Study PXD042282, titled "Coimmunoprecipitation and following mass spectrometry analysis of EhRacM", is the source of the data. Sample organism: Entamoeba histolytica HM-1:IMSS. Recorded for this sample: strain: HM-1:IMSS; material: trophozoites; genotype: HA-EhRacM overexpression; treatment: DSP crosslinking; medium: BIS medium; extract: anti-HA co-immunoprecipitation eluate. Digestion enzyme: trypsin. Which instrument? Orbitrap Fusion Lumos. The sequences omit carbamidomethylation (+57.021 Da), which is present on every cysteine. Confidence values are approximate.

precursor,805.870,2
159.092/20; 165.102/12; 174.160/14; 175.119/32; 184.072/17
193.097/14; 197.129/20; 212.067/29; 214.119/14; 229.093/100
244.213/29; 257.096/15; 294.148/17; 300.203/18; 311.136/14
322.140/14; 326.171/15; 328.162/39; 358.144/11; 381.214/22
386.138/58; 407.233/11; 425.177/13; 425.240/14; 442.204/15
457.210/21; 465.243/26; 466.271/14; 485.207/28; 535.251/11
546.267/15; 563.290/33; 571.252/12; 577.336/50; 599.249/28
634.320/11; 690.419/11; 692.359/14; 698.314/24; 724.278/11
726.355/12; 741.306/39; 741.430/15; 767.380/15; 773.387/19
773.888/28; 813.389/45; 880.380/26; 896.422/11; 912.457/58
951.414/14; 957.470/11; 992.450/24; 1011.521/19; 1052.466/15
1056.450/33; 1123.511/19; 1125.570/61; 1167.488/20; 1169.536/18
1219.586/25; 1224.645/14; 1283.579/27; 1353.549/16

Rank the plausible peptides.
NNVNICESCLLM[Oxidation]K
Est. probability: 0.99

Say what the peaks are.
{"212.067": "b2-NH3+", "229.093": "b2+", "294.148": "y2+", "311.136": "b3-NH3+", "328.162": "b3+", "407.233": "y3+", "425.177": "b4-NH3+", "442.204": "b4+", "767.380": "y6+", "896.422": "y7+", "992.450": "y8-CH4SO+", "1056.450": "y8+", "1169.536": "y9+", "1219.586": "y10-CH4SO+", "1283.579": "y10+"}

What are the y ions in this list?
y2, y3, y6, y7, y8, y9 and y10.

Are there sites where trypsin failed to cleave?
Missed sites: 0.